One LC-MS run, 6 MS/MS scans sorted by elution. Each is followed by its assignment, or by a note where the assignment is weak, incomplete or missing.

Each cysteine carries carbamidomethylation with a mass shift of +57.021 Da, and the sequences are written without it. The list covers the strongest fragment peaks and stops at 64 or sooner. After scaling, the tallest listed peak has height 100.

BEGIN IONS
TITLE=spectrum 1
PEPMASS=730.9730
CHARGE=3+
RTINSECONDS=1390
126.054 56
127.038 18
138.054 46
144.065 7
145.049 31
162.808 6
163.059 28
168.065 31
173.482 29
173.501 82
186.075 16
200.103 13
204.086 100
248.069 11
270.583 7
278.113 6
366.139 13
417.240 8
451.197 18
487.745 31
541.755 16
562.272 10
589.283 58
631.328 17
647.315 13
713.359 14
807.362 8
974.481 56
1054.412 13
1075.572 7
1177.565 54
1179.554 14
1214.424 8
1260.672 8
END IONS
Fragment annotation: no assignments
Peptide: unknown

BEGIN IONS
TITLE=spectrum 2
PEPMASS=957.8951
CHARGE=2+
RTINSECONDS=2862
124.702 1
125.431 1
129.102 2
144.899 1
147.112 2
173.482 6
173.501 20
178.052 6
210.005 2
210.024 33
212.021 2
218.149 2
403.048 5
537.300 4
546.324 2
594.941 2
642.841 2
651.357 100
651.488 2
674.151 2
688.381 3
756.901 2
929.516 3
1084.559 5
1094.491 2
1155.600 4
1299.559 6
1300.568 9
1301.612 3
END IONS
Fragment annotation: no assignments
Peptide: none found

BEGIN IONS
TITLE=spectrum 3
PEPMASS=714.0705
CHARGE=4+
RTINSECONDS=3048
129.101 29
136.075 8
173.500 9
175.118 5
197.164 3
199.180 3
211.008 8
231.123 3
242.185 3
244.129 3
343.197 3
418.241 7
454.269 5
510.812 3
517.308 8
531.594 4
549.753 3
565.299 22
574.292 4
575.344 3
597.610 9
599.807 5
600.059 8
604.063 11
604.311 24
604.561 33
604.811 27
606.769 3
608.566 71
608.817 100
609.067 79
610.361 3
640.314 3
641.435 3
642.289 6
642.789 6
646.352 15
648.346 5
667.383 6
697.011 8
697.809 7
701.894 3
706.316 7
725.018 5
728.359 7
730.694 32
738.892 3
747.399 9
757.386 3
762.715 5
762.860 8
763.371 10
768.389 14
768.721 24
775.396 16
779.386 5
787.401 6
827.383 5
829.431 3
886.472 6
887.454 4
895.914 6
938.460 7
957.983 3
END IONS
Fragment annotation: no assignments
Peptide: no reliable match

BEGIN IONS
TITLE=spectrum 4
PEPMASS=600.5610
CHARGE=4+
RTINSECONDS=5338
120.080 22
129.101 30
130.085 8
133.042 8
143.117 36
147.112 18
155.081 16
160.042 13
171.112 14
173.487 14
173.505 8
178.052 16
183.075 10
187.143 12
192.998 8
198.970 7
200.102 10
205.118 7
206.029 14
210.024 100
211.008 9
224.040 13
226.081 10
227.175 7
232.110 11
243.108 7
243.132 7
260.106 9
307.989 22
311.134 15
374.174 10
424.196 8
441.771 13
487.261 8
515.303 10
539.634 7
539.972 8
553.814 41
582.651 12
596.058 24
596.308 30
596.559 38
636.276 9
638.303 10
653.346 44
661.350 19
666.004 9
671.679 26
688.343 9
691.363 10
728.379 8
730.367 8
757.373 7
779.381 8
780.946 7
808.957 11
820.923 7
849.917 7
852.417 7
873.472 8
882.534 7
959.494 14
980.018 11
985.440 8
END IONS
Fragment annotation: 120.080 (imm. F); 129.101 (y1-H2O); 130.085 (y1-NH3); 147.112 (y1); 183.075 (b2-NH3); 200.102 (b2); 311.134 (b3-NH3); 424.196 (b4-H2O); 539.634 (y15^3+); 539.972 (y15^3+ isotope); 553.814 (y10^2+); 582.651 (y16^3+); 596.058 (precursor-H2O^4+); 596.308 (precursor-NH3^4+); 596.559 (precursor-NH3^4+ isotope); 636.276 (b6-H2O); 638.303 (b12-H2O^2+); 653.346 (y18^3+); 661.350 (y6); 691.363 (y19^3+); 808.957 (y15^2+); 873.472 (y16^2+)
Peptide: QAQNPDEGPKLDLGFKDGQTIK
Confidence: strong
Competing matches: none

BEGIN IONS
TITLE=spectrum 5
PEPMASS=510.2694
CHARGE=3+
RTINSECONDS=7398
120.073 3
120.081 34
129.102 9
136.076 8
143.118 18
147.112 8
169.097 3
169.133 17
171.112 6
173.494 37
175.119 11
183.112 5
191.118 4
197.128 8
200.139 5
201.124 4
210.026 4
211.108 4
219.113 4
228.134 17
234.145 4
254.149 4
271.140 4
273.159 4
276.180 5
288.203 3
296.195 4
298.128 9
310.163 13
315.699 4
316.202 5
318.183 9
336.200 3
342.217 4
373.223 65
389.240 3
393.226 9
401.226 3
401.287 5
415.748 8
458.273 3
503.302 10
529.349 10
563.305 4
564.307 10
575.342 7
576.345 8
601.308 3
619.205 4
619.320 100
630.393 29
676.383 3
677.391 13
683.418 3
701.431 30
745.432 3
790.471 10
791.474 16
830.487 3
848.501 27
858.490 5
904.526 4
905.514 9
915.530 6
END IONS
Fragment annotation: no assignments
Peptide: unknown
Part of the spectrum fits: GLFATQLIR (2+, m/z 509.81): 171.112 (b2); 175.119 (y1); 288.203 (y2); 318.183 (b3); 401.287 (y3); 529.349 (y4); 630.393 (y5); 701.431 (y6); 848.501 (y7)

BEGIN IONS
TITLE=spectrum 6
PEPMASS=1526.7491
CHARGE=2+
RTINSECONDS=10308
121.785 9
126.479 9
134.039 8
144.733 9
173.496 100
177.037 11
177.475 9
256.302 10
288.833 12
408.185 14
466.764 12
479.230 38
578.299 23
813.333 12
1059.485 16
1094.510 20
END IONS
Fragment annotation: 408.185 (y3); 479.230 (y4); 578.299 (y5); 1059.485 (b10)
Peptide: TEDSGLQTQVIAAATQCALSTSQLVACTK
Confidence: weak
Competing matches: none

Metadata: The analysed material came from Mus musculus. Digestion protease: trypsin. Recorded with HCD fragmentation (instrument: Orbitrap Fusion Lumos).